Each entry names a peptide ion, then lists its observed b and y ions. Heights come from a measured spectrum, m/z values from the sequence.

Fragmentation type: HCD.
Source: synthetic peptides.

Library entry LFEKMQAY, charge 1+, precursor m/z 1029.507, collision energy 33
(649.3378 1.000) <b5>
(261.1598 0.760) <b2>
(390.2024 0.450) <b3>
(777.3964 0.360) <b6>
(848.4335 0.330) <b7>
(640.3123 0.290) <y5>
(518.2973 0.240) <b4>
(769.3549 0.110) <y6>
(182.0812 0.060) <y1>

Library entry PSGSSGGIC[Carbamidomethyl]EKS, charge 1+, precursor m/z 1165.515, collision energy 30
(1060.4728 1.000) <b11>
(523.2181 0.900) <y4>
(981.4306 0.690) <y10>
(643.3046 0.670) <b8>
(932.3778 0.580) <b10>
(803.3352 0.440) <b9>
(750.3451 0.410) <y7>
(530.2205 0.380) <b7>
(693.3236 0.320) <y6>
(837.3771 0.300) <y8>
(1068.4626 0.300) <y11>
(329.1456 0.200) <b4>

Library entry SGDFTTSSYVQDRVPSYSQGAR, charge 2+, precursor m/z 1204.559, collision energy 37
(865.4163 1.000) <y8>
(1075.0190 0.790) <y19^2+>
(260.0877 0.590) <b3>
(175.1190 0.490) <y1>
(964.4847 0.380) <y9>
(1444.6339 0.140) <b13>
(518.2681 0.130) <y5>
(768.3635 0.120) <y7>
(856.9212 0.120) <y15^2+>
(1120.5858 0.120) <y10>
(303.1775 0.090) <y3>
(508.2038 0.090) <b5>
(618.3100 0.090) <y11^2+>
(682.3393 0.090) <y12^2+>
(731.8735 0.090) <y13^2+>
(950.9610 0.090) <y17^2+>

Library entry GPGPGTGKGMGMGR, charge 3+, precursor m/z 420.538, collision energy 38
(608.2643 1.000) <y6>
(155.0815 0.670) <b2>
(420.2024 0.570) <y4>
(793.3807 0.330) <y8>
(175.1190 0.310) <y1>
(951.4499 0.260) <y10>
(212.1030 0.190) <b3>
(551.2429 0.190) <y5>
(736.3593 0.150) <y7>
(553.2657 0.140) <y12^2+>
(476.2286 0.110) <y10^2+>
(524.7549 0.100) <y11^2+>
(397.1940 0.090) <y8^2+>
(232.1404 0.080) <y2>
(363.1809 0.080) <y3>
(894.4284 0.080) <y9>
(368.6833 0.070) <y7^2+>
(447.7178 0.070) <y9^2+>
(449.2160 0.030) <b11^2+>
(467.2249 0.030) <b6>

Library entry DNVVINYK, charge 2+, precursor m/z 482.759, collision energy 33
(230.0771 1.000) <b2>
(537.3031 0.720) <y4>
(147.1128 0.560) <y1>
(636.3715 0.540) <y5>
(310.1761 0.410) <y2>
(424.2191 0.370) <y3>
(735.4399 0.240) <y6>
(329.1456 0.120) <b3>

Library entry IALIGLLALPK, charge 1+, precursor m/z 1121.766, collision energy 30
(765.5233 1.000) <b8>
(468.3181 0.851) <b5>
(581.4021 0.806) <b6>
(694.4861 0.448) <b7>
(244.1656 0.224) <y2>
(298.2125 0.209) <b3>
(878.6074 0.194) <b9>
(428.2867 0.179) <y4>
(411.2966 0.134) <b4>
(711.4763 0.119) <y7>
(357.2496 0.104) <y3>
(541.3708 0.104) <y5>
(147.1128 0.045) <y1>
(185.1284 0.045) <b2>
(654.4549 0.045) <y6>
(824.5604 0.045) <y8>
(937.6445 0.045) <y9>

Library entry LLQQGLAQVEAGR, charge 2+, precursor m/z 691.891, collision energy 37
(900.4897 1.000) <y9>
(730.3842 0.820) <y7>
(1028.5483 0.510) <y10>
(303.1775 0.500) <y3>
(659.3471 0.410) <y6>
(531.2885 0.380) <y5>
(432.2201 0.360) <y4>
(227.1754 0.290) <b2>
(843.4683 0.220) <y8>
(355.2340 0.190) <b3>
(1156.6069 0.190) <y11>
(175.1190 0.160) <y1>
(232.1404 0.150) <y2>
(540.3140 0.050) <b5>
(483.2926 0.030) <b4>
(1269.6909 0.020) <y12>